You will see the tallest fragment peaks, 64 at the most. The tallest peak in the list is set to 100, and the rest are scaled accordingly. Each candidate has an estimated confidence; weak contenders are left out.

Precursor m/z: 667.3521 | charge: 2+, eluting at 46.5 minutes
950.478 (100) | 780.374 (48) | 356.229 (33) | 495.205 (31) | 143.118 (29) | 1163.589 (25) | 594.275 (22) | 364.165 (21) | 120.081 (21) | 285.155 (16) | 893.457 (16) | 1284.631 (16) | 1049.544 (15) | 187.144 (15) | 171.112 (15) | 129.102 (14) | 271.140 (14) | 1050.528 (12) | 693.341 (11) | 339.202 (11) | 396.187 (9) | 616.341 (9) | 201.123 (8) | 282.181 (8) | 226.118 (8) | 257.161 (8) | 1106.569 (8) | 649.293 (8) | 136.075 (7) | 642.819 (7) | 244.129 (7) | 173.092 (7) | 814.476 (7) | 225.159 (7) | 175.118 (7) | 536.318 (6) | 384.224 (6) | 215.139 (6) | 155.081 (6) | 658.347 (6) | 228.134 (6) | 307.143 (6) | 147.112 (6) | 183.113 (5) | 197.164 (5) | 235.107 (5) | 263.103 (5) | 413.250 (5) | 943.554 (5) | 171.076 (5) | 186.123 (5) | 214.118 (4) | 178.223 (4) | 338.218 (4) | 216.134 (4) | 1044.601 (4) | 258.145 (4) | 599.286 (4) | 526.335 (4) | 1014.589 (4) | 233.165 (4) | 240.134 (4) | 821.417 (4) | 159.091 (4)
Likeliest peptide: GLGGVGLSVVMGC(+57.02)K (confidence 99%)
Elemental formula: C56H100N16O17S2; Calculated mass: 1332.6894 Da; Mass error: +0.2 ppm; Intensity explained: 66%; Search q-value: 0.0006; Precursor neutral mass: 1332.690 Da
Ions assigned: 129.102 -> y1-H2O, 143.118 -> a2, 147.112 -> y1, 171.112 -> b2, 183.113 -> int LS-H2O, 201.123 -> int LS, 214.118 -> int GGV, 228.134 -> b3, 240.134 -> int GLS-H2O, 257.161 -> a4, 258.145 -> int GLS, 271.140 -> int GGVG, 285.155 -> b4, 307.143 -> y2, 356.229 -> a5, 364.165 -> y3, 384.224 -> b5, 495.205 -> y4, 536.318 -> b7-H2O, 594.275 -> y5, 658.347 -> prec-H2O^2, 693.341 -> y6, 780.374 -> y7, 893.457 -> y8, 950.478 -> y9, 1049.544 -> y10, 1106.569 -> y11, 1163.589 -> y12

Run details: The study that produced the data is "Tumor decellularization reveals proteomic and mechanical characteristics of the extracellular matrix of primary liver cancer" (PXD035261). This sample is of Homo sapiens origin. Peptides were produced with trypsin as the protease. MS instrument: Orbitrap Fusion Lumos | fragmentation: HCD.